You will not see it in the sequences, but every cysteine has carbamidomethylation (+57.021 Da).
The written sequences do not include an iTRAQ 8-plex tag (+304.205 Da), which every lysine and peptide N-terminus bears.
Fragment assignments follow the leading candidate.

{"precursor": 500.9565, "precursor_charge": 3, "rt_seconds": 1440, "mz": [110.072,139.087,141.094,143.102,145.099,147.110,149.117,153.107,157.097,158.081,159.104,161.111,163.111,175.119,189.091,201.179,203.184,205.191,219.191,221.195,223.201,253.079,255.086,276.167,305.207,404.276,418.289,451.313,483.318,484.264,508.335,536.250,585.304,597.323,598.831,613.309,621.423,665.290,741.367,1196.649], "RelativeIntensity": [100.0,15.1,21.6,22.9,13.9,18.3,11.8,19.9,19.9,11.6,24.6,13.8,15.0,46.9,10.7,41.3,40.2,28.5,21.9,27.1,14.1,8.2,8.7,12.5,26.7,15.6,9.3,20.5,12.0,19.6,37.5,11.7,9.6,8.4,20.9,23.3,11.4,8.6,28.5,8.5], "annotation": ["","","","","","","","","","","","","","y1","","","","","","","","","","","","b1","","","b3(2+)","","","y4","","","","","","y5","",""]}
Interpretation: VKEMTER (90%)
Molecular formula: C50[13C]14H113N17[15N]2O19S | Monoisotopic mass: 1499.8591 Da | Share of listed intensity explained: 11% | Bonds covered: 4 of 6 | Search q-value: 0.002

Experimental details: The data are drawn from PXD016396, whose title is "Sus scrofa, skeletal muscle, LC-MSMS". Source species: Sus scrofa domesticus. Conditions of this sample: run type: fraction series; strain: Duroc x Landrace x Large White crossbred; material: longissimus dorsi skeletal muscle; multiplexed diets: control (1.31% lysine), lysine deficiency (0.83% lysine), lysine rescue, pooled reference; fraction: 10. Protease used: trypsin. Instrument used: Orbitrap Fusion. Fragmentation used: HCD.